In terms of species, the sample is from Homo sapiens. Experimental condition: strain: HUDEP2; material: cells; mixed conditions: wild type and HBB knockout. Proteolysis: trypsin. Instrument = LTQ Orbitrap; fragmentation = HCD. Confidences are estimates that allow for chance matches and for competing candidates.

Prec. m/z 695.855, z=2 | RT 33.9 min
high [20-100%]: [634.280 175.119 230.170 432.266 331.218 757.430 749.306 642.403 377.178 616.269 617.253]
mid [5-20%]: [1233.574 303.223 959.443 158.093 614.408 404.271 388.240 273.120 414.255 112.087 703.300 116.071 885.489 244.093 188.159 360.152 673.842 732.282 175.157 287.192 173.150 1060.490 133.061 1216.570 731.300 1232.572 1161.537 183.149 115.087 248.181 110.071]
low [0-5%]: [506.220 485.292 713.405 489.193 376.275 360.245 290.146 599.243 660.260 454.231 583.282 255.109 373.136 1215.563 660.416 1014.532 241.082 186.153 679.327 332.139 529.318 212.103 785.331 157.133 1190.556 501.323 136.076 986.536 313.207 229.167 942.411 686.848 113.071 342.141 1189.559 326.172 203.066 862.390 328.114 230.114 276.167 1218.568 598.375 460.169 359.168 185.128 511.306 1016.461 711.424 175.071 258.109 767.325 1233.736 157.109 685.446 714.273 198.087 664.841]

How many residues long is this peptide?
Residue count: 10.

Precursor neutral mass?
That works out to 1389.695 Da: (m/z − 1.00728) × 2.

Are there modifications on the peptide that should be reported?
Yes, it is modified: a TMT 6/10/11-plex tag on the N-terminus and deamidation on N5.

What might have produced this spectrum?
[TMT6plex]-TTPLN[Deamidated]QESDR
How sure: near certain

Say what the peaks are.
imm R-NH3 = 112.087, y1-H2O = 157.109, y1-NH3 = 158.093, int SD-CO = 175.071, y1 = 175.119, int SD = 203.066, int QE-CO = 230.114, cleaved tag = 230.170, int N[Deamidated]Q = 244.093, int QE = 258.109, y2-NH3 = 273.120, y2 = 290.146, a1 = 303.223, int PLN[Deamidated] = 326.172, b1 = 331.218, y3-H2O = 359.168, y3-NH3 = 360.152, int N[Deamidated]QE = 373.136, y3 = 377.178, a2 = 404.271, b2-H2O = 414.255, b2 = 432.266, int PLN[Deamidated]Q = 454.231, int N[Deamidated]QES = 460.169, y4-NH3 = 489.193, a3 = 501.323, y4 = 506.220, b3-H2O = 511.306, b3 = 529.318, a4 = 614.408, y5-H2O = 616.269, y5-NH3 = 617.253, y5 = 634.280, b4 = 642.403, prec-H2O 2+ = 686.848, y6-H2O = 731.300, y6-NH3 = 732.282, y6 = 749.306, b5 = 757.430, y7 = 862.390, b6 = 885.489, y8-NH3 = 942.411, y8 = 959.443, a7 = 986.536, b7 = 1014.532, y9 = 1060.490

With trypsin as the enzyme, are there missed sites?
There are none.

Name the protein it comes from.
Exportin-7 (XPO7, Q9UIA9), residues 958 to 967.

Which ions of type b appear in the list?
b1, b2, b3, b4, b5, b6 and b7.